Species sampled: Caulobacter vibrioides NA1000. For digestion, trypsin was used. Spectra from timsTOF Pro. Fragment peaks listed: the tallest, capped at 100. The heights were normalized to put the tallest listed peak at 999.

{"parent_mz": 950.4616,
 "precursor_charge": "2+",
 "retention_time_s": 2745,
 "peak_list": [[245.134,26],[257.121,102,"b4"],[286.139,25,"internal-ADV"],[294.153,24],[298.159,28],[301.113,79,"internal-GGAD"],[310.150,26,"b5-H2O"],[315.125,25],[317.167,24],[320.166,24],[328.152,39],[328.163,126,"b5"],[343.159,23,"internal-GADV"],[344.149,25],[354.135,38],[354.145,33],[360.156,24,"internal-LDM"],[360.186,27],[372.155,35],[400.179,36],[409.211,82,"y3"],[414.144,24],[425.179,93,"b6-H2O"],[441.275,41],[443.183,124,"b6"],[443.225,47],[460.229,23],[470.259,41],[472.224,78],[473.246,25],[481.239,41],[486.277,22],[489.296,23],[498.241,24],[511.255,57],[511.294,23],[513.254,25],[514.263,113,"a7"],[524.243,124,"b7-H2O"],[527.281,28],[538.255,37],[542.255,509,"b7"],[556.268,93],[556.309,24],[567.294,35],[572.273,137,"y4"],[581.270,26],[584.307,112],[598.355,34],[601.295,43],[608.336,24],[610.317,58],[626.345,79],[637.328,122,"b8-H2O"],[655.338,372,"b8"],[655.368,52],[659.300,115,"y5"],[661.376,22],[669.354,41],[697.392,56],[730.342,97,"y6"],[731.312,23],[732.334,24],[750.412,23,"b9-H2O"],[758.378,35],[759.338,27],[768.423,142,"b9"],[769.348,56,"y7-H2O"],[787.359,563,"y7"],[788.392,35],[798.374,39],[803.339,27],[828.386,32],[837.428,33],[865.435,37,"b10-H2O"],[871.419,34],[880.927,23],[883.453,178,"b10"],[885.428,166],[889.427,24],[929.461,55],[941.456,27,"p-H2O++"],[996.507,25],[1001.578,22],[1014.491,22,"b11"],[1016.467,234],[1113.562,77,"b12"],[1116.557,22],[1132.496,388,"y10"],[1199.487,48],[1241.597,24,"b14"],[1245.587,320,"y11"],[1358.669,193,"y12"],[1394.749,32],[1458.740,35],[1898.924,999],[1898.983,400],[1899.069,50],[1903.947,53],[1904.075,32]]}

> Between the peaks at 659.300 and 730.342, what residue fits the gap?
The step is 71.042; alanine (A) has residue mass 71.037 and matches it.

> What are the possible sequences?
AAGGADVILDMVGASYFDK, 99%

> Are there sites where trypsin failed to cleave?
No.

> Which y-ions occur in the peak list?
y3, y4, y5, y6, y7, y10, y11 and y12.

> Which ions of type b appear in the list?
b4, b5, b6, b7, b8, b9, b10, b11, b12 and b14.

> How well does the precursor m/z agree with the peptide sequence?
Computed m/z 950.4615, giving +0.1 ppm error.